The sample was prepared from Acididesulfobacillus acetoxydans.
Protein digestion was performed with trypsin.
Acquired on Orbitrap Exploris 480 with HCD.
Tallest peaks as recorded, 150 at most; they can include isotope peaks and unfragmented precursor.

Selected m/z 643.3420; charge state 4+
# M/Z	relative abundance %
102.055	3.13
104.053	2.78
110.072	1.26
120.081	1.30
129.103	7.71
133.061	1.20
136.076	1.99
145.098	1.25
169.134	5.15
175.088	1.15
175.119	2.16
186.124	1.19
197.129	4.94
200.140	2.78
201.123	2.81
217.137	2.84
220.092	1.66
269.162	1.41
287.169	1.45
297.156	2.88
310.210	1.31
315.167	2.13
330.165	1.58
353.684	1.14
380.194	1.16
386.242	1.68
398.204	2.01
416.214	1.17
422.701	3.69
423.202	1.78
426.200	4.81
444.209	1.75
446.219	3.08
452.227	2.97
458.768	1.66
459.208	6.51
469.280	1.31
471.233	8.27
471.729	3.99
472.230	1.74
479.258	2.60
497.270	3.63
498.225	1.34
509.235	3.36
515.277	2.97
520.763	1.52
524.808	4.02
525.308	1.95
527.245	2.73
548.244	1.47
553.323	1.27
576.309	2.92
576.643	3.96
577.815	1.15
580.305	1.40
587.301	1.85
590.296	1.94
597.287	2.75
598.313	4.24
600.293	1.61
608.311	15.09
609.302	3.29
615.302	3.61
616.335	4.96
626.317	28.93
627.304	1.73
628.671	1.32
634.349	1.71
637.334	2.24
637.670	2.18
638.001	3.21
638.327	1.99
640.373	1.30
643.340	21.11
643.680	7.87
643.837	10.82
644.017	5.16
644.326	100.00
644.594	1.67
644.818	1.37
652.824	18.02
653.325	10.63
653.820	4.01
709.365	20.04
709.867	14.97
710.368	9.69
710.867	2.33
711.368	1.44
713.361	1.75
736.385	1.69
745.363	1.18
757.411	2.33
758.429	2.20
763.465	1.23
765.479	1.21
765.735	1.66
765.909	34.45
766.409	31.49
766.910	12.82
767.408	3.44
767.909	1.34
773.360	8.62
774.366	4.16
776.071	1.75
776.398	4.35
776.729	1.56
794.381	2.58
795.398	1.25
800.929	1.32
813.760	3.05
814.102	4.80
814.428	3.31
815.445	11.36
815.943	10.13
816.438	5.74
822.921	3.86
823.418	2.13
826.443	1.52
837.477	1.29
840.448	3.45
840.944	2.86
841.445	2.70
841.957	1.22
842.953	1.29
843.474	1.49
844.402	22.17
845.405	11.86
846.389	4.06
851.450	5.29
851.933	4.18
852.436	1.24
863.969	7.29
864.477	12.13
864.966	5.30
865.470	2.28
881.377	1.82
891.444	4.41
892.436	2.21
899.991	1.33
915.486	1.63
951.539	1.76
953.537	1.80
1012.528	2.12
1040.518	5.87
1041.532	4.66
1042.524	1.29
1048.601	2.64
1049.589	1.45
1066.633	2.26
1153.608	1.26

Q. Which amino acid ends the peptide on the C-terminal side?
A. Arginine (R).

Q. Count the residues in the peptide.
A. The peptide is 24 residues long.

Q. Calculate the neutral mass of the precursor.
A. In daltons, 2569.339, from (m/z − 1.00728) × 4.

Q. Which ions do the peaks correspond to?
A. [(765.909, "y14^2+"), (766.409, "y14^2+ 13C"), (626.317, "b6-H2O"), (844.402, "b8"), (643.340, "parent^4+"), (709.365, "y13^2+"), (652.824, "y12^2+"), (608.311, "y5"), (709.867, "y13^2+ 13C"), (766.910, "y14^2+ 13C2"), (864.477, "y16^2+ 13C"), (845.405, "b8 13C"), (815.445, "y15^2+"), (653.325, "y12^2+ 13C"), (815.943, "y15^2+ 13C"), (710.368, "y13^2+ 13C2"), (773.360, "b7"), (471.233, "b9^2+"), (863.969, "y16^2+"), (1040.518, "b10"), (816.438, "y15^2+ 13C2"), (169.134, "internal PV-CO"), (197.129, "internal PV"), (814.102, "y23^3+ 13C"), (891.444, "y8"), (774.366, "b7 13C"), (576.643, "y16^3+ 13C"), (422.701, "b8^2+"), (615.302, "y11-H2O^2+"), (840.448, "b16^2+"), (767.408, "y14^2+ 13C3"), (102.055, "imm(E)"), (446.219, "y8^2+"), (813.760, "y23^3+"), (452.227, "y3"), (576.309, "y16^3+"), (840.944, "b16^2+ 13C"), (217.137, "a2"), (104.053, "imm(M)"), (841.445, "b16^2+ 13C2"), (794.381, "y7"), (710.867, "y13^2+ 13C3"), (175.119, "y1"), (1012.528, "y20-NH3^2+"), (136.076, "imm(Y)"), (587.301, "b5"), (423.202, "b8^2+ 13C"), (776.071, "y22^3+"), (627.304, "b6-NH3"), (520.763, "b10^2+"), (1153.608, "b11"), (745.363, "a7")]

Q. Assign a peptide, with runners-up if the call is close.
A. {"MLERGGEAPVILGRAEPGEGVNYR": "99%"}